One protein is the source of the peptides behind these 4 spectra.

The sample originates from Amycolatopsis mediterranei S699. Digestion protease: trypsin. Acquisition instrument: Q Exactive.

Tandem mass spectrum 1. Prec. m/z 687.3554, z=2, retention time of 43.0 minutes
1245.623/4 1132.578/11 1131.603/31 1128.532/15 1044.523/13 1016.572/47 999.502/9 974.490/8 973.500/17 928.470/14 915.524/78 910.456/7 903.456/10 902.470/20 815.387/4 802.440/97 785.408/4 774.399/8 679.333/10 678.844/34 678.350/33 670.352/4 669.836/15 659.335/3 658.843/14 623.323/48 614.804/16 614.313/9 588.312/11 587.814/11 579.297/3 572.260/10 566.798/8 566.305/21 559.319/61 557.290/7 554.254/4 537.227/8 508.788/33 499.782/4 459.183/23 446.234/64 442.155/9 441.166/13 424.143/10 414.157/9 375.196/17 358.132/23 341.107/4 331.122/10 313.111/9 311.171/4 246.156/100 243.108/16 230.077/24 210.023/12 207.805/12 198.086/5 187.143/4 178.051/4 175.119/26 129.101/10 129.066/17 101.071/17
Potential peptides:
  GANDTLDKLAEAR (0.99)
Peaks accounted for:
- a2, 101.071
- b2, 129.066
- y1, 175.119
- internal ND, 230.077
- b3, 243.108
- y2, 246.156
- internal NDT, 331.122
- b4-NH3, 341.107
- b4, 358.132
- y3, 375.196
- b5-NH3, 442.155
- y4, 446.234
- b5, 459.183
- y9-H2O 2+, 499.782
- y9 2+, 508.788
- b6-H2O, 554.254
- y5, 559.319
- y10 2+, 566.305
- y11-H2O 2+, 614.313
- y11 2+, 623.323
- y12 2+, 658.843
- precursor-H2O 2+, 678.350
- precursor-NH3 2+, 678.844
- y7-NH3, 785.408
- y7, 802.440
- b8, 815.387
- b9-H2O, 910.456
- y8, 915.524
- b9, 928.470
- b10, 999.502
- y9, 1016.572
- y10, 1131.603

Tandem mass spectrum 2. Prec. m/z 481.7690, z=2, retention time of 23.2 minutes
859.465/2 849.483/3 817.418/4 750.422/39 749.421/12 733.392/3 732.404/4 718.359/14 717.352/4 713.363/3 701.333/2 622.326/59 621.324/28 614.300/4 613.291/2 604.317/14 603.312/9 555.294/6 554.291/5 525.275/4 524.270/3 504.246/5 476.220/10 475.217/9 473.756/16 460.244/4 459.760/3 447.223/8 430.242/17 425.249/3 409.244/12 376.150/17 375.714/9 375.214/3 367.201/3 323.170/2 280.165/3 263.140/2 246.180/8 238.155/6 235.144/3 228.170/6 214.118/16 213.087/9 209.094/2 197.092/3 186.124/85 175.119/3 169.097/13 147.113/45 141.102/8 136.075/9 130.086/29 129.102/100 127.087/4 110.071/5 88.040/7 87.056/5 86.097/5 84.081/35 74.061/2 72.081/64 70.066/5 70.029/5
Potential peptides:
  NVKPDYVK (0.99)
Peaks accounted for:
- immonium P, 70.066
- immonium V, 72.081
- immonium K-NH3, 84.081
- a1, 87.056
- immonium D, 88.040
- y1-H2O, 129.102
- y1-NH3, 130.086
- immonium Y, 136.075
- y1, 147.113
- a2, 186.124
- b2-NH3, 197.092
- internal PD, 213.087
- b2, 214.118
- y2-H2O, 228.170
- internal YV-CO, 235.144
- y2, 246.180
- internal YV, 263.140
- y6 2+, 375.214
- internal PDY, 376.150
- y3, 409.244
- internal PDYV, 475.217
- internal KPDY, 504.246
- y4, 524.270
- b5, 554.291
- y5-H2O, 603.312
- y5, 621.324
- b6, 717.352
- y6, 749.421

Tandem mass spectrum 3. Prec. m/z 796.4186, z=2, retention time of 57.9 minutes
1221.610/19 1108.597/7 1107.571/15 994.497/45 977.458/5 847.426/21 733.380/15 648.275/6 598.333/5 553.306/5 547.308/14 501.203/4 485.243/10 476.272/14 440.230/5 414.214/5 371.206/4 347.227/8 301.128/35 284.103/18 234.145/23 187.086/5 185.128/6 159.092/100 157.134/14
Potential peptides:
  ALWNIFNWAEISK (0.99)
Peaks accounted for:
- a2, 157.134
- immonium W, 159.092
- b2, 185.128
- y2, 234.145
- internal WN, 301.128
- y3, 347.227
- b3, 371.206
- internal LWN, 414.214
- y4, 476.272
- b4, 485.243
- y5, 547.308
- b5, 598.333
- y6, 733.380
- y7, 847.426
- y8-NH3, 977.458
- y8, 994.497
- y9, 1107.571
- y10, 1221.610

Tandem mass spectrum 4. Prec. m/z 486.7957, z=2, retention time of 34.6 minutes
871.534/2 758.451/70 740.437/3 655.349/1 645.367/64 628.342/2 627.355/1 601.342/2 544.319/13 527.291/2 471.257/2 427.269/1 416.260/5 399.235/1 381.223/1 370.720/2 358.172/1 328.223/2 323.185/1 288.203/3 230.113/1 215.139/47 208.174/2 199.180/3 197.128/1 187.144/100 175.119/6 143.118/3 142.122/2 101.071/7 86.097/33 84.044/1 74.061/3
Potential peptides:
  TLITQQLR (0.99)
Peaks accounted for:
- a1, 74.061
- immonium Q-NH3, 84.044
- immonium L/I, 86.097
- immonium Q, 101.071
- y1, 175.119
- a2, 187.144
- b2-H2O, 197.128
- b2, 215.139
- internal TQ, 230.113
- y2, 288.203
- y5 2+, 323.185
- b3, 328.223
- internal TQQ, 358.172
- y6-H2O 2+, 370.720
- y3-NH3, 399.235
- y3, 416.260
- y7-H2O 2+, 427.269
- internal ITQQ, 471.257
- y4-NH3, 527.291
- y4, 544.319
- y5-H2O, 627.355
- y5-NH3, 628.342
- y5, 645.367
- y6-H2O, 740.437
- y6, 758.451
- y7, 871.534

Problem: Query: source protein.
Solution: Superoxide dismutase (RAM_43515, A0A9R0P6M6).

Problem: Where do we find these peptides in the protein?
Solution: GANDTLDKLAEAR (39-51), TLITQQLR (136-143), NVKPDYVK (172-179), ALWNIFNWAEISK (180-192).

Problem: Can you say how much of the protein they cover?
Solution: The coverage comes to 42 of 207 residues, or 20%.